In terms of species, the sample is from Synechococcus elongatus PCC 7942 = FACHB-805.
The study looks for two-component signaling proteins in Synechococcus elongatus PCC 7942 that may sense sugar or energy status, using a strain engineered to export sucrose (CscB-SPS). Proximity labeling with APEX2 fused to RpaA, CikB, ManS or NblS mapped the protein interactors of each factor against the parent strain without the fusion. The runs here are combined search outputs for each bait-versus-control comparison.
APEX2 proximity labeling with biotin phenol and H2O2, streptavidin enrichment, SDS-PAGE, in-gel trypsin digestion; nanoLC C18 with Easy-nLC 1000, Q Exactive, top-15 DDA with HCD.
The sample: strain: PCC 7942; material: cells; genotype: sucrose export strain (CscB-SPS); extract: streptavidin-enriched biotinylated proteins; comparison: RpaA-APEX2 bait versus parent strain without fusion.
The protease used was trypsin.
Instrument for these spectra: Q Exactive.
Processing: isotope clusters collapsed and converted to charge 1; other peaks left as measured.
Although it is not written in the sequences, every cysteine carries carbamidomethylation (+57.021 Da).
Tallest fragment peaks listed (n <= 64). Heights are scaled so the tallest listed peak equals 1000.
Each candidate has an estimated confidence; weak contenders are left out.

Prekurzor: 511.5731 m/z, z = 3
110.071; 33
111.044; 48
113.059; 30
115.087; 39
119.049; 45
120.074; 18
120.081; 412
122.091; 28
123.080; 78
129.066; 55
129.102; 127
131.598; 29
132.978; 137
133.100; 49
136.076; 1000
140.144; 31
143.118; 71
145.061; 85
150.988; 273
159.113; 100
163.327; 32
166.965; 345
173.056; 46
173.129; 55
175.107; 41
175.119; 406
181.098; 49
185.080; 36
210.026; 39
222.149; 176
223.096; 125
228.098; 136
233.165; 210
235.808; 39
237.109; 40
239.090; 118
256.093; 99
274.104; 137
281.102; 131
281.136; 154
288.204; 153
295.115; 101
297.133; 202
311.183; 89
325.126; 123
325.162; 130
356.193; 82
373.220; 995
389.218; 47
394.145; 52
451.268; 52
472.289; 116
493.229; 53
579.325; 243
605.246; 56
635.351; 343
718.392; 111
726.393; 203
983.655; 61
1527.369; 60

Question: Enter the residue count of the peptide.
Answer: Its length is 13 residues.

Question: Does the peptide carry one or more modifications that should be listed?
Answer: Yes, record oxidation on M8.

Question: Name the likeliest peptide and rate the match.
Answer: DGTYSVQM[Oxidation]YVPTR [0.99]

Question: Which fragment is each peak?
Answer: 175.12 y1+, 373.22 y3+, 472.29 y4+, 635.35 y5+, 173.06 b2+, 274.10 b3+, 356.19 y3-NH3+, 718.39 y6-CH4SO+, 256.09 b3-H2O+, 145.06 a2+, 136.08 immonium Y

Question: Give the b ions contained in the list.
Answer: b2 and b3.

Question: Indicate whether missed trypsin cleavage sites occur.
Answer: No missed cleavages.

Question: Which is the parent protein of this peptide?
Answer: DNA-directed RNA polymerase subunit beta (rpoB, Q31N17), residues 75 to 87; the same sequence is also encoded elsewhere (other genes: 1).

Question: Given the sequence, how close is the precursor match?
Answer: theoretical_mz=511.5732; error=-0.1 ppm.